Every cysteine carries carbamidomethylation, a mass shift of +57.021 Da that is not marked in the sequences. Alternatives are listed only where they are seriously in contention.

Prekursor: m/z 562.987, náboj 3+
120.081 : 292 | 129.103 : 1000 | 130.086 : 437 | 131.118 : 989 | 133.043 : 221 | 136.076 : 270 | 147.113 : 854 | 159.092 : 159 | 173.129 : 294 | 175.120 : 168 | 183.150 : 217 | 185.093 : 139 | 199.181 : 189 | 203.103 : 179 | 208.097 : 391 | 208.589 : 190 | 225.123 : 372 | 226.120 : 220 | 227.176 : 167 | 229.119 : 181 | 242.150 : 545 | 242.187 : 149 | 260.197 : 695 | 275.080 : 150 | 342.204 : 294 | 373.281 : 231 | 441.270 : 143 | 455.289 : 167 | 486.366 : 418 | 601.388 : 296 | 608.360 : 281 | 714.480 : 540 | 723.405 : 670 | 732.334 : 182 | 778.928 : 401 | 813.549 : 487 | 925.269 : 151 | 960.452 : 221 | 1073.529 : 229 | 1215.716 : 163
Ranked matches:
1. LQTECNKVIDLLIK: 99%
Chemical formula: C74H131N19O23S; Calculated mass: 1685.9386 Da; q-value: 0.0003; Order taken from the database: L1-Q2, T3-E4, C5-K7
Labelled peaks:
y_1: 147.113
y_2: 260.197
y_3: 373.281
y_4: 486.366
y_5: 601.388
y_6: 714.480
y_7: 813.549
y_10: 1215.716
y_10++: 608.360
y_12++: 723.405
b_2: 242.150
y_1-H2O: 129.103
y_1-NH3: 130.086
y_2-H2O: 242.187
y_13-NH3++: 778.928
b_2-NH3: 225.123
internal LL-CO: 199.181
internal LL: 227.176
internal ID: 229.119
internal CN: 275.080
internal IDL: 342.204
internal VIDL: 441.270
internal IDLL: 455.289
immonium C(cam): 133.043

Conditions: Protease used: trypsin. Run on Q Exactive, fragmented with HCD.